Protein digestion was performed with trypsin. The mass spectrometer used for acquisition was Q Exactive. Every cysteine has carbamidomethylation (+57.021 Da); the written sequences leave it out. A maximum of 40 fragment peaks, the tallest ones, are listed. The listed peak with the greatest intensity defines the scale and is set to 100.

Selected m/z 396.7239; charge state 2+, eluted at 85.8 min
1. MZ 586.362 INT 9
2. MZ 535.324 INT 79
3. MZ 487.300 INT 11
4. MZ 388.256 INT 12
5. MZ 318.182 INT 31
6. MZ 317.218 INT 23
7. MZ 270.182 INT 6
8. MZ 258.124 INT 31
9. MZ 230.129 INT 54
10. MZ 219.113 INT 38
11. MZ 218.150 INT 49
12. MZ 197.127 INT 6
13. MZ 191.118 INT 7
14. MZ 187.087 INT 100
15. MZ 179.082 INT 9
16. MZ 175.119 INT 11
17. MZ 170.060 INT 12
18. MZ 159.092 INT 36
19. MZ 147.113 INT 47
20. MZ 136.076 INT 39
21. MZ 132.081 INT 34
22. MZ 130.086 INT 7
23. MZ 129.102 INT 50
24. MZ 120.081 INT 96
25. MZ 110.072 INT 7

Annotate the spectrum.
* 120.081 = imm. F
* 129.102 = y1-H2O
* 130.086 = y1-NH3
* 147.113 = y1
* 159.092 = imm. W
* 191.118 = int FA-CO
* 218.150 = y2
* 219.113 = int FA
* 230.129 = a2
* 258.124 = b2
* 317.218 = y3
* 318.182 = int FAV
* 388.256 = y4
* 535.324 = y5

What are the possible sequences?
AWFAVAK
Confidence in the match: confident

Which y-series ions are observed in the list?
y1, y2, y3, y4 and y5.

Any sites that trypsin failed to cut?
Missed sites: 0.